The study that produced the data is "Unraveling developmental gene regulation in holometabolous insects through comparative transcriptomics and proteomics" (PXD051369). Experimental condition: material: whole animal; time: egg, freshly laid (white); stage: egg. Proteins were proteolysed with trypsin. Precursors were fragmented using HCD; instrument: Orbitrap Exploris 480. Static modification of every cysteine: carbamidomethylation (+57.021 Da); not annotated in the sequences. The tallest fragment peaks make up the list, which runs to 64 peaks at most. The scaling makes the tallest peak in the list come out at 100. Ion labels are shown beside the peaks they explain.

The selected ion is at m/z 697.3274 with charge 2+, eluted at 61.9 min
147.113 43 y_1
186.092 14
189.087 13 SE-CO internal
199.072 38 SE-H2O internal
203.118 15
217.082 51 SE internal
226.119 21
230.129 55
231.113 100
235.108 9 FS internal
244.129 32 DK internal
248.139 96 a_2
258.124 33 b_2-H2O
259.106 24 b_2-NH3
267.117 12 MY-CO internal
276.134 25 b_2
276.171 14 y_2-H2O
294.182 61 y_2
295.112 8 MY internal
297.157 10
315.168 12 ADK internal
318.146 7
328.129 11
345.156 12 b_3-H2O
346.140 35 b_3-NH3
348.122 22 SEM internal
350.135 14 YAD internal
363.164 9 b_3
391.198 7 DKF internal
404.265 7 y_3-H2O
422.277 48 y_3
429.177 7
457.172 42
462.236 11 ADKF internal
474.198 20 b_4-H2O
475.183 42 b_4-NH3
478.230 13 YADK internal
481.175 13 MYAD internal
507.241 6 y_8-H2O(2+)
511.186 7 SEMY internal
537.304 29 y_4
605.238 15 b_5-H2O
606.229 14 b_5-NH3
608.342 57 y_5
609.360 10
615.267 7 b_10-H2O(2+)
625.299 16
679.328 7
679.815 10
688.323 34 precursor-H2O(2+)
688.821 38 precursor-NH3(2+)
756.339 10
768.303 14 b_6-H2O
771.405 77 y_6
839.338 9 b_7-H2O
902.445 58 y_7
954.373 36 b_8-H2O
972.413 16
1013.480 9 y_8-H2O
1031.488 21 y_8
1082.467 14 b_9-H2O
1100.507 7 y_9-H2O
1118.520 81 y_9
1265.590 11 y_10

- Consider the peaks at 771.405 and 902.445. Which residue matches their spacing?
  The spacing comes out at 131.040. That corresponds to methionine (M), residue mass 131.040.

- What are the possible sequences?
  QFSEMYADKFK, 99%

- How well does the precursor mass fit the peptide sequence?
  +1.3 ppm, based on a calculated m/z of 697.3265.

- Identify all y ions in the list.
  y1, y2, y3, y4, y5, y6, y7, y8, y9 and y10.